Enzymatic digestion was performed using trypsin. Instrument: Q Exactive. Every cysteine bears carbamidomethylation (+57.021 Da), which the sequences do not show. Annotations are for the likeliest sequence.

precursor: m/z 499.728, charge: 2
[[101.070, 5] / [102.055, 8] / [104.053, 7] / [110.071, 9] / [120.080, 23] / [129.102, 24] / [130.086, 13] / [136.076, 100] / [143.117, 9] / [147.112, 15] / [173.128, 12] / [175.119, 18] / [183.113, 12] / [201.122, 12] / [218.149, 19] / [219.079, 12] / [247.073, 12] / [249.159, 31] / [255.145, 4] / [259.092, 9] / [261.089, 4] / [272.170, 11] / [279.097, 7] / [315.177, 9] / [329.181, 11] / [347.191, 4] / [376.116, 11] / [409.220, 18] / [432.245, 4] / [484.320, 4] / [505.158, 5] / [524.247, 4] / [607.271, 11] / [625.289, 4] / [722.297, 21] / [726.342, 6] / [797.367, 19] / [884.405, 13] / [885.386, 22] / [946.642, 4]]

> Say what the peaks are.
y1+	147.112
y2+	218.149
y3+	347.191
y5+	607.271
y6+	722.297
y1-H2O+	129.102
y1-NH3+	130.086
y2-NH3+	201.122
y3-H2O+	329.181
a2+	249.159
internal DM-CO	219.079
internal DM	247.073
internal EE	259.092
internal ME	261.089
internal YD	279.097
internal DME	376.116
internal DMEE	505.158
imm(E)	102.055
imm(M)	104.053
imm(Y)	136.076

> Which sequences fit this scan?
LYDMEEAK
Probability correct: 99%
Likely interfering peptide: LSATTDFSR/2 at m/z 499.25, with y1+ 175.119, y3+ 409.220, y4+ 524.247, y5+ 625.289, y6+ 726.342, y8+ 884.405